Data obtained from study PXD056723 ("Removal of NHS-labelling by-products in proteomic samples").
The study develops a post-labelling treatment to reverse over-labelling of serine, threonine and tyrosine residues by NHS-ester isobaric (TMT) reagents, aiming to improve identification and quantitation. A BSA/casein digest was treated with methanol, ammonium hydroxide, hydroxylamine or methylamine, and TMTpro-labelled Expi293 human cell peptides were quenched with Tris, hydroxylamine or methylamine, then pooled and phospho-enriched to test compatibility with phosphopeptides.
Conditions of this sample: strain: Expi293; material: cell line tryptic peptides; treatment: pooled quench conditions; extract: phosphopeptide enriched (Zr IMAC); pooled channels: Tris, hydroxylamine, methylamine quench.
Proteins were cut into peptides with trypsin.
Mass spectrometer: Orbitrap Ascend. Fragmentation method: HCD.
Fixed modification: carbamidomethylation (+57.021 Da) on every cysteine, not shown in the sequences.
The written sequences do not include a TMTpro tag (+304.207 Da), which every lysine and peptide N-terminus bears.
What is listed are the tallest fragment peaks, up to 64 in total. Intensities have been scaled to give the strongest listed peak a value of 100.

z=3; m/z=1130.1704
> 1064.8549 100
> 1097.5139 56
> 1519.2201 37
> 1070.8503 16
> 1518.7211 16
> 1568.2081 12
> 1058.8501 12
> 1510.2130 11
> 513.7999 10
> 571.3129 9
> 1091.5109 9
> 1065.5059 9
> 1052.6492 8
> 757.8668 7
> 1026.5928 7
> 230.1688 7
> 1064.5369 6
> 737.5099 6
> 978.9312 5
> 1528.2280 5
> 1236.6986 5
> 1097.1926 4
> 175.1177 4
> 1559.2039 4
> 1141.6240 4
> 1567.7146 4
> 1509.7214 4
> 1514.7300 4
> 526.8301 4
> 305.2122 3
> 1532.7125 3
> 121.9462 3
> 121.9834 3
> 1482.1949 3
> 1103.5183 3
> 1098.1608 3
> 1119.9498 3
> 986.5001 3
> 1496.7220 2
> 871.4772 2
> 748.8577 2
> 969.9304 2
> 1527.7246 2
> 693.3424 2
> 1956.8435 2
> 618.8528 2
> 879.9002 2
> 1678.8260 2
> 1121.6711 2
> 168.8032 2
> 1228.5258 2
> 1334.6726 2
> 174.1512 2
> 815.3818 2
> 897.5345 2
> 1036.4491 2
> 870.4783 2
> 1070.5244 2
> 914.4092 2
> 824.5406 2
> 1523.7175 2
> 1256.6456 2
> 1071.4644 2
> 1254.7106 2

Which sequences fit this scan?
KSLDS[+79.9663]DES[+79.9663]EDEEDDYQQKR
Reliability: 99%
Alternative assignments: nothing close

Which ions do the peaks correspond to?
175.12 (y1), 305.21 (tag ion), 513.80 (y5(2+)), 526.83 (b4(2+)), 571.31 (y6(2+)), 618.85 (b6-98(2+)), 693.34 (y8(2+)), 737.51 (b1), 748.86 (y9-18(2+)), 757.87 (y9(2+)), 815.38 (y10(2+)), 824.54 (b2), 879.90 (y11(2+)), 914.41 (y12-98(2+)), 978.93 (y13-98(2+)), 1026.59 (y5), 1036.45 (y14-98(2+)), 1052.65 (b4), 1097.51 (parent-98(3+)), 1119.95 (y15-98(2+)), 1121.67 (b5-98), 1141.62 (y6), 1236.70 (b6-98), 1256.65 (y7), 1334.67 (b6), 1496.72 (y9-18), 1514.73 (y9), 1956.84 (y13-98)